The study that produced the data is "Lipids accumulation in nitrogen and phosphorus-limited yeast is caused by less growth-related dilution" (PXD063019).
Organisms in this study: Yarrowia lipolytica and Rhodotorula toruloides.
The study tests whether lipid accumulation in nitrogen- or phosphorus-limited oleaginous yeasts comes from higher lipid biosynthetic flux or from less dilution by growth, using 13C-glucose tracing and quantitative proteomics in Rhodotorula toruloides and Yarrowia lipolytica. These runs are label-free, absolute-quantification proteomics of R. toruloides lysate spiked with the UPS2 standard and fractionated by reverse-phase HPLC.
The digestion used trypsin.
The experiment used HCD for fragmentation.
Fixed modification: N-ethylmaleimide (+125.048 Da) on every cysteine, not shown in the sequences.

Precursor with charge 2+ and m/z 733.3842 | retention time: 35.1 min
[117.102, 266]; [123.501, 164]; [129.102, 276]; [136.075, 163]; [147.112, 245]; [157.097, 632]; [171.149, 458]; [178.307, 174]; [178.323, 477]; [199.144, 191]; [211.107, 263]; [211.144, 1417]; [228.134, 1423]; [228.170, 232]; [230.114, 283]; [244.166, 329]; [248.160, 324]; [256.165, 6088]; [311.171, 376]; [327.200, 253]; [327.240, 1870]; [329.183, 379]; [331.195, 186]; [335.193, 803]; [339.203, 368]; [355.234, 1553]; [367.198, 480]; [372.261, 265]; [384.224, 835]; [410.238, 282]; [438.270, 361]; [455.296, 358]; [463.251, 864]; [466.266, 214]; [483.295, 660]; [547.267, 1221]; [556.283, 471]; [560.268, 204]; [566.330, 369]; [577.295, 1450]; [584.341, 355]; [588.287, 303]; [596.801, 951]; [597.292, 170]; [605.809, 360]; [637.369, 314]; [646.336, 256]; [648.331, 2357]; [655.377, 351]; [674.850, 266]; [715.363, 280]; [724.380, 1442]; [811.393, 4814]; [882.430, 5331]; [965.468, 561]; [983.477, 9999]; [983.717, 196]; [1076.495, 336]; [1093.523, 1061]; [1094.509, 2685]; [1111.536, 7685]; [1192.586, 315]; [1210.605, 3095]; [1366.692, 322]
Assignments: 129.102 -> a2, 136.075 -> immonium Y, 147.112 -> y1, 157.097 -> b2, 171.149 -> internal VV-CO, 199.144 -> internal VV, 228.134 -> internal VQ, 228.170 -> a3, 230.114 -> internal QT, 248.160 -> y2, 256.165 -> b3, 311.171 -> internal VQT-H2O, 327.200 -> internal VVQ, 327.240 -> a4, 329.183 -> internal VQT, 335.193 -> y3, 355.234 -> b4, 384.224 -> internal GVVQ, 455.296 -> a5, 463.251 -> y5, 466.266 -> b5-NH3, 483.295 -> b5, 547.267 -> y11-H2O++, 560.268 -> y6-NH3, 566.330 -> b6-H2O, 577.295 -> y6, 584.341 -> b6, 596.801 -> y12-H2O++, 597.292 -> y12-NH3++, 605.809 -> y12++, 637.369 -> b7-H2O, 646.336 -> y13-H2O++, 648.331 -> y7, 655.377 -> b7, 674.850 -> y14-H2O++, 724.380 -> parent-H2O++, 811.393 -> y8, 882.430 -> y9, 965.468 -> y10-H2O, 983.477 -> y10, 1093.523 -> y11-H2O, 1094.509 -> y11-NH3, 1111.536 -> y11, 1192.586 -> y12-H2O, 1210.605 -> y12, 1366.692 -> y14
Suggested sequence: VGVVQTAYANGASTK
Estimated probability: 0.99
Competing matches: none
Modified residues: none
Formula: C63H104N18O22
Precursor error: -2.3 ppm
Share of listed intensity explained: 91%
Observed mass: 1464.754 Da
Order not shown by the fragments: G11-A12